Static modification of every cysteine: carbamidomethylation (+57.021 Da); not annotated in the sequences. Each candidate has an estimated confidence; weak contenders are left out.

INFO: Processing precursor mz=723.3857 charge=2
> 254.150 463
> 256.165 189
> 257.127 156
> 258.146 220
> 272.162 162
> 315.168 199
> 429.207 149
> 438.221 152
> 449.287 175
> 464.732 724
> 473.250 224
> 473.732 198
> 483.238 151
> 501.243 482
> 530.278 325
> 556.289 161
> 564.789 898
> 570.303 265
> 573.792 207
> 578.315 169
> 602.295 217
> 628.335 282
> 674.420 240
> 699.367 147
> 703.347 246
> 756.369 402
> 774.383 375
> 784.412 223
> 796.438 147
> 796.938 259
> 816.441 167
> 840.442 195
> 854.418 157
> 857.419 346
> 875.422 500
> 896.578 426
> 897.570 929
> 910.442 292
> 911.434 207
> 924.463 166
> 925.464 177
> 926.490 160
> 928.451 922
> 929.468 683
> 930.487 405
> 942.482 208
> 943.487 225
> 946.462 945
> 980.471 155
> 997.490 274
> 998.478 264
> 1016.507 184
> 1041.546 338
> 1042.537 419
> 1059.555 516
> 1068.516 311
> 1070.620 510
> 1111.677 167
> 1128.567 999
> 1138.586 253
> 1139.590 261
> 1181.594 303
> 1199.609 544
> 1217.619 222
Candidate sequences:
- TGVGWTTATALSALP (0.99)
Modified residues: none | Elemental formula: C65H104N16O21 | Calculated monoisotopic mass: 1444.7562 Da | Precursor mass error: +0.5 ppm | Intensity explained: 40% | Bonds covered: 10 of 14 | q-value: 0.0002 | Source protein: Glycosyl transferase, group 1 (MXAN_7441, Q1CVM7) | Protein positions: 134-148 | Taxon: Myxococcus xanthus | Observed mass: 1444.757 Da | Cleavage: one end was not made by the enzyme | Order not fixed by the main ion series: T1-V3, S12-A13, L14-P15
Peak labels:
| m/z | ion |
|---|---|
| 254.150 | ALS-H2O internal |
| 258.146 | b3 |
| 272.162 | ALS internal |
| 315.168 | b4 |
| 473.250 | a5 |
| 483.238 | b5-H2O |
| 501.243 | b5 |
| 602.295 | b6 |
| 703.347 | b7 |
| 756.369 | b8-H2O |
| 774.383 | b8 |
| 857.419 | b9-H2O |
| 875.422 | b9 |
| 928.451 | b10-H2O |
| 946.462 | b10 |
| 1041.546 | b11-H2O |
| 1059.555 | b11 |
| 1128.567 | b12-H2O |
| 1199.609 | b13-H2O |
| 1217.619 | b13 |

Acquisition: The specimen is from Myxococcus xanthus DK 1622. Recorded for this sample: strain: DK1622 background; material: cells. Protein digestion was performed with trypsin. Tandem mass spectra were obtained on Orbitrap Exploris 480 by means of HCD fragmentation.